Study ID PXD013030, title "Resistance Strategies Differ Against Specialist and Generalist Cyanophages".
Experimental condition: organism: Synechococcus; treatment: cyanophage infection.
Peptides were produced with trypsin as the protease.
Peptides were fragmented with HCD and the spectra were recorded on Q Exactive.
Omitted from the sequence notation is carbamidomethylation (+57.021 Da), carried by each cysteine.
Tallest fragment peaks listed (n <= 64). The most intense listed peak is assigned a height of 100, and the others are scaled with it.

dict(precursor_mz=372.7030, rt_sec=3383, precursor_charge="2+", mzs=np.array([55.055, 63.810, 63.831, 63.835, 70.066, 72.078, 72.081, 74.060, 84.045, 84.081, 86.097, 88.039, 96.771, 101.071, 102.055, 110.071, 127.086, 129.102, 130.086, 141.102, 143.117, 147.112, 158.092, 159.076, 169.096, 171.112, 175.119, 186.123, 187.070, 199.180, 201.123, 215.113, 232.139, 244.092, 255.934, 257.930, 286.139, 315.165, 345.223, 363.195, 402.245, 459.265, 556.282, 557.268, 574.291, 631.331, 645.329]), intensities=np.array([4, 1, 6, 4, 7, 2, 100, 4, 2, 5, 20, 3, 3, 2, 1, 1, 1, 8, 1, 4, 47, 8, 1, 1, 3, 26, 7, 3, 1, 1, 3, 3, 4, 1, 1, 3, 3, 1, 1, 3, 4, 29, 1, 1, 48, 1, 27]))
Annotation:
175.119: y1
232.139: y2
345.223: y3
402.245: y4
459.265: y5
574.291: y6
645.329: y7
171.112: b2
286.139: b3
158.092: y1-NH3
215.113: y2-NH3
556.282: y6-H2O
557.268: y6-NH3
143.117: a2
159.076: int(AD-CO)
187.070: int(AD)
244.092: int(ADG)
72.081: immonium V
86.097: immonium L/I
88.039: immonium D
Sequence: VADGGIGR - firm, 99%
Modified residues: none
Molecular formula: C30H53N11O11
Precursor mass error: -1.5 ppm
Specificity: one end was not made by the enzyme
Residues whose order the peaks leave open: none